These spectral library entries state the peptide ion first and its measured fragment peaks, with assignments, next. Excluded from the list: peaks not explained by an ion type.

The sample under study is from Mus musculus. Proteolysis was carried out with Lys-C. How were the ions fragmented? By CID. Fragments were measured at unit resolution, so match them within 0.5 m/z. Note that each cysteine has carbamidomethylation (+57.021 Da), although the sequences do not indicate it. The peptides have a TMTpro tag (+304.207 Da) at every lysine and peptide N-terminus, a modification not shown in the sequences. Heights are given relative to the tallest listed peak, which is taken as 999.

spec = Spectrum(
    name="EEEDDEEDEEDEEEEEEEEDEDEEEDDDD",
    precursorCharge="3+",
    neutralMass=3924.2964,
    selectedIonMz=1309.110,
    ions=[(434.30,165,"b1"),(692.39,227,"b3"),(737.26,192,"y6"),(807.39,193,"b4"),(922.45,238,"b5"),(981.24,330,"y8"),(1051.42,532,"b6"),(1052.61,243,"b6 iso1"),(1093.35,176,"b15(2+) or y9-17"),(1148.71,291,"b16-18(2+)"),(1180.48,999,"b7"),(1225.32,574,"y10"),(1226.34,343,"y10 iso1"),(1295.57,418,"b8"),(1296.76,281,"b8 iso1"),(1354.38,336,"y11"),(1355.35,302,"y11 iso1"),(1424.59,689,"b9"),(1425.57,466,"b9 iso1"),(1483.48,441,"y12"),(1484.48,410,"y12 iso1"),(1553.61,724,"b10"),(1554.62,695,"b10 iso1"),(1612.54,375,"y13"),(1613.52,460,"y13 iso1"),(1668.67,215,"b11"),(1669.66,193,"b11 iso1"),(1741.57,299,"y14"),(1742.57,365,"y14 iso1"),(1797.64,428,"b12"),(1798.69,467,"b12 iso1"),(1870.55,188,"y15"),(1871.56,221,"y15 iso1"),(1926.69,280,"b13")]
)
Est. probability: 0.99